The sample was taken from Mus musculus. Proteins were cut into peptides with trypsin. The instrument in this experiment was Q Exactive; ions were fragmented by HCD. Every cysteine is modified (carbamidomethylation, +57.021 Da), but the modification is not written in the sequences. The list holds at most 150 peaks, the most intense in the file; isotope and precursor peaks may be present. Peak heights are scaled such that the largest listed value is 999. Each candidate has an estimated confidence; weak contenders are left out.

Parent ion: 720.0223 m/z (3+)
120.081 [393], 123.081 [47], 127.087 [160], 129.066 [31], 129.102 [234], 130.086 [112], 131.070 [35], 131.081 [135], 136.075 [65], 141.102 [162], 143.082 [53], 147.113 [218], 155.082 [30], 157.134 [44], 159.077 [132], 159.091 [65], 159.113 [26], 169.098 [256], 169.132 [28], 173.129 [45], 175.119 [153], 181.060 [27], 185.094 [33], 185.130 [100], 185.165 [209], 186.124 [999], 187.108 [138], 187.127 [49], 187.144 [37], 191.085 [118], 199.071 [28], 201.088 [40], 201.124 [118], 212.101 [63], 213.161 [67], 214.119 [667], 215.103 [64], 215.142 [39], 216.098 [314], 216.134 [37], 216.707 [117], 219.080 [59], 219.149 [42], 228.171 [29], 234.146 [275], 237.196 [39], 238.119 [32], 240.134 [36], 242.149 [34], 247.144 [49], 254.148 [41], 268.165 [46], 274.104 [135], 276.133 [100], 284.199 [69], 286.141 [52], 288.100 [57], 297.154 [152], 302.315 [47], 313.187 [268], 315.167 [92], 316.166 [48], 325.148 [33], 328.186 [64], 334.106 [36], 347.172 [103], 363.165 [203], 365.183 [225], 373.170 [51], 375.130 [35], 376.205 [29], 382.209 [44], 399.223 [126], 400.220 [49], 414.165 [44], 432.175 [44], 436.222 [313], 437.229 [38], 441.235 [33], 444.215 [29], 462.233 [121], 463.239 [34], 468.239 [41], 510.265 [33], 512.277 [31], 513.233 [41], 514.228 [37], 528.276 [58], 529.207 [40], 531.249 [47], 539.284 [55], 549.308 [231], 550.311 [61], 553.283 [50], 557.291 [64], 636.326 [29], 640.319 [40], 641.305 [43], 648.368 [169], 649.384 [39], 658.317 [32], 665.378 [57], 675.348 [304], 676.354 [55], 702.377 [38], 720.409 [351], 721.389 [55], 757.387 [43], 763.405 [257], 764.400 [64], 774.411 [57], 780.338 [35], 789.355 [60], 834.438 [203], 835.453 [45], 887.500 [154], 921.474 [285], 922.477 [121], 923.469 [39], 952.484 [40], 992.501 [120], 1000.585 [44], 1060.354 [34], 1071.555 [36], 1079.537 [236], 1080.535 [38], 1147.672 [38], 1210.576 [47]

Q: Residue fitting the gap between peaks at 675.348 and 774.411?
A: The difference is 99.063, which corresponds to valine (V), residue mass 99.068.

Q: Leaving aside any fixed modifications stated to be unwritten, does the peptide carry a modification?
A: Nope.

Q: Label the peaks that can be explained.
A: 147.11 (y1 +K) | 234.15 (y2 +S) | 365.18 (y3 +M) | 436.22 (y4 +A) | 549.31 (y5 +L) | 648.37 (y6 +V) | 763.41 (y7 +D) | 382.21 (y7^2) | 834.44 (y8 +A) | 921.47 (y9 +S) | 992.50 (y10 +A) | 1210.58 (y12 +MS) | 214.12 (b2 +NV) | 313.19 (b3 +V) | 400.22 (b4 +S) | 528.28 (b5 +Q) | 675.35 (b6 +F) | 774.41 (b7 +V) | 1079.54 (b10 +SSM) | 129.10 (y1-H2O) | 130.09 (y1-NH3) | 216.13 (y2-H2O) | 347.17 (y3-H2O) | 510.27 (b5-H2O) | 658.32 (b6-NH3) | 757.39 (b7-NH3) | 186.12 (a2) | 131.08 (SA-CO internal) | 157.13 (LA-CO internal) | 159.08 (SA internal) | 159.11 (VS-CO internal) | 169.10 (VS-H2O internal) | 185.13 (LA internal) | 185.17 (VL-CO internal) | 187.11 (VS internal) | 191.09 (SM-CO internal) | 213.16 (VL internal) | 215.10 (DV internal) | 216.10 (SQ internal) | 219.08 (SM internal) | 219.15 (FV-CO internal) | 247.14 (FV internal) | 274.10 (SAD internal) | 276.13 (QF internal) | 284.20 (VLA internal) | 286.14 (ADV internal) | 297.15 (VSQ-H2O internal) | 315.17 (VSQ internal) | 316.17 (LAM internal) | 328.19 (DVL internal) | 363.17 (SQF internal) | 373.17 (SADV internal) | 399.22 (ADVL internal) | 462.23 (VSQF internal) | 120.08 (imm(F)) | 187.13 (a2 M+1) | 437.23 (y4 M+1) | 463.24 (VSQF internal M+1) | 550.31 (y5 M+1) | 676.35 (b6 M+1) | 922.48 (y9 M+1) | 1080.54 (b10 M+1)

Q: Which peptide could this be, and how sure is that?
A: NVVSQFVSSMSASADVLAMSK
Certainty: 0.99

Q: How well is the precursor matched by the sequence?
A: By calculation the m/z is 720.0221, which means an error of +0.2 ppm.

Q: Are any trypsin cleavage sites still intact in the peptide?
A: Zero missed sites.

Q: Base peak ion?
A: At m/z 186.124 the ion is a2, which denotes the first 2 residues (NV), charge 1+, minus CO.

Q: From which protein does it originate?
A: Cytochrome b-c1 complex subunit Rieske, mitochondrial (Uqcrfs1, Q9CR68), residues 131 to 151.